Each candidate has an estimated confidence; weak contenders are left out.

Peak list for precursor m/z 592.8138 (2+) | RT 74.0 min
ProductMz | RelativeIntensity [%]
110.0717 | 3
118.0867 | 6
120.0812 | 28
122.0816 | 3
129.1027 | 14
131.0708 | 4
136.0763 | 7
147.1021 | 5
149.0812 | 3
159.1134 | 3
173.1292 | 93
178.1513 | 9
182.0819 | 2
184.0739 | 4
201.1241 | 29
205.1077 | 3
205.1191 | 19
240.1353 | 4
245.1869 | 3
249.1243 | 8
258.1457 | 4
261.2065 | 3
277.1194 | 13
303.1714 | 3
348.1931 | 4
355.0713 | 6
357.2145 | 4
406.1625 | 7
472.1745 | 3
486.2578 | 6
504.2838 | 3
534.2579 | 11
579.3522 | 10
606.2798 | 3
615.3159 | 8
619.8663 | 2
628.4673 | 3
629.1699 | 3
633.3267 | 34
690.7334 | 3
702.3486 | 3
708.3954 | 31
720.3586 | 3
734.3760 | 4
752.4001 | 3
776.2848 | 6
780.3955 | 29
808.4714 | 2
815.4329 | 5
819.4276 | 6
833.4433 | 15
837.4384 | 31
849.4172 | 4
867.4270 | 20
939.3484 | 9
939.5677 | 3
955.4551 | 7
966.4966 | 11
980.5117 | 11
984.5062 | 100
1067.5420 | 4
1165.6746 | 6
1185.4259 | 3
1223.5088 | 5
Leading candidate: SIFEEKVFSV
How sure: 0.99
Modifications: none; Elemental formula: C56H85N11O17; Calculated mass: 1183.6125 Da; Mass error: +0.5 ppm; Share of listed intensity explained: 67%; Bond coverage: 8 of 9; Protein match: RWD domain-containing protein 2B (RWDD2B, P57060); Species: Homo sapiens; Order not fixed by the main ion series: S1-I2
Matched peaks: 118.0867 = y1, 120.0812 = F immonium, 173.1292 = a2, 201.1241 = b2, 205.1191 = y2, 240.1353 = internal EK-H2O, 249.1243 = internal FE-CO, 258.1457 = internal EK, 277.1194 = internal FE, 348.1931 = b3, 357.2145 = internal EKV, 406.1625 = internal FEE, 486.2578 = internal EEKV, 504.2838 = internal EKVF, 534.2579 = internal FEEK, 579.3522 = y5, 606.2798 = b5, 708.3954 = y6, 734.3760 = b6, 815.4329 = b7-H2O, 819.4276 = y7-H2O, 833.4433 = b7, 837.4384 = y7, 966.4966 = y8-H2O, 980.5117 = b8, 984.5062 = y8, 1067.5420 = b9

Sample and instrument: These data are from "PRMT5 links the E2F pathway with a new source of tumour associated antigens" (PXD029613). The sample analysed here came from Homo sapiens. No digest: the peptides were measured without adding a protease. Tandem mass spectra were obtained on Orbitrap Fusion Lumos.